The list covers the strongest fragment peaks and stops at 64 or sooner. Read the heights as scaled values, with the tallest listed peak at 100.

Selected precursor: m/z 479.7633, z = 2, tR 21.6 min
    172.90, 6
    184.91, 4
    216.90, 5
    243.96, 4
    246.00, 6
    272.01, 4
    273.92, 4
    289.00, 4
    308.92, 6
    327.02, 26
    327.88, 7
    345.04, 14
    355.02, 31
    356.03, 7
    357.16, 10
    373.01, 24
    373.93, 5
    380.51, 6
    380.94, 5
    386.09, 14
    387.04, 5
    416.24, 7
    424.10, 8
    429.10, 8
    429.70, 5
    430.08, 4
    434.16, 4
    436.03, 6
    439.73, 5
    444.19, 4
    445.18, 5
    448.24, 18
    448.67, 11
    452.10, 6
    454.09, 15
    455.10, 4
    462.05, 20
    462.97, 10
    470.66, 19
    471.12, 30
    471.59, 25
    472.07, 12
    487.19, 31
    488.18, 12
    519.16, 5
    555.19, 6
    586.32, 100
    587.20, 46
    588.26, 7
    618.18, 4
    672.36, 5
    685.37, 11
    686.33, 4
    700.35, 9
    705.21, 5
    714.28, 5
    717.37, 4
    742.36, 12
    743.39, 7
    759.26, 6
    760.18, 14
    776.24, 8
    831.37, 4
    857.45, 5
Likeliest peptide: TN(deam)GVVTPAAK
Probability: 98%
Alternative assignments: nothing close
PTMs: deamidation on N2
Elemental formula: C41H71N11O15
Calculated monoisotopic mass: 957.5131 Da
Share of listed intensity explained: 53%
Bonds covered: 7 of 9
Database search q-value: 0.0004
Order taken from the database: A8-K10
Interpreted peaks: 216.90 = b2, 246.00 = a3, 272.01 = y3-NH3, 273.92 = b3, 289.00 = y3, 345.04 = a4, 355.02 = b4-H2O, 373.01 = b4, 373.93 = b4 13C, 386.09 = y4, 387.04 = y4 13C, 429.10 = y9++, 454.09 = b5-H2O, 470.66 = p-H2O++, 487.19 = y5, 488.18 = y5 13C, 555.19 = b6-H2O, 586.32 = y6, 587.20 = y6 13C, 685.37 = y7, 686.33 = y7 13C, 742.36 = y8, 743.39 = y8 13C, 857.45 = y9

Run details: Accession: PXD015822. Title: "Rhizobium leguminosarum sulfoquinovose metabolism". Organism: Rhizobium cf. leguminosarum. Sample details: material: whole cell lysate; treatment: sulfoquinovose. Digestion protease: trypsin. Instrument: LTQ Orbitrap Elite (fragmentation by CID). Fragments were measured at unit resolution, so match them within 0.5 m/z.